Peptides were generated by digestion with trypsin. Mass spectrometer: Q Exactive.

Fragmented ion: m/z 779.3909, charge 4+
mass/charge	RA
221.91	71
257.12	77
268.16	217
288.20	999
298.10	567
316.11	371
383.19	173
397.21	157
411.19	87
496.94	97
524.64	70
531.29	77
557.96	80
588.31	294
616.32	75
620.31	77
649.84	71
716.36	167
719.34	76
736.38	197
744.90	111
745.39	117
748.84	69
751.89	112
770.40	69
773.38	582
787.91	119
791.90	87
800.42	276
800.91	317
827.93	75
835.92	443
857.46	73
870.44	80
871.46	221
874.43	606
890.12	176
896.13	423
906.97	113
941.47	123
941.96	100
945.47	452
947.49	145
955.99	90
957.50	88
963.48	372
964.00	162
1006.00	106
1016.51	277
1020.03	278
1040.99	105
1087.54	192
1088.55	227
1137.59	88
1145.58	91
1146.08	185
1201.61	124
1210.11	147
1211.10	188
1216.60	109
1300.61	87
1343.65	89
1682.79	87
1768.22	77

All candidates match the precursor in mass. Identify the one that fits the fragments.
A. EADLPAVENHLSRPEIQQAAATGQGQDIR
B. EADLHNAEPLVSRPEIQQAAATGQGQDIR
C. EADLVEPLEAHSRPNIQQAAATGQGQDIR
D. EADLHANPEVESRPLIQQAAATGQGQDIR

A (EADLPAVENHLSRPEIQQAAATGQGQDIR).

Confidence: confident, 99%
Annotation: y2+ 288.20 | y4+ 531.29 | y5+ 588.31 | y6+ 716.36 | y7+ 773.38 | y8+ 874.43 | y9+ 945.47 | y10+ 1016.51 | y11+ 1087.54 | y13+ 1343.65 | y18++ 963.48 | y19++ 1020.03 | y20++ 1088.55 | y21++ 1145.58 | y25+++ 896.13 | b3+ 316.11 | b3-H2O+ 298.10 | b17-H2O++ 941.47 | b17-NH3++ 941.96 | b18-NH3++ 1006.00 | internal QQ 257.12 | internal PAV 268.16 | internal ADLP 397.21 | y21++ isotope 1146.08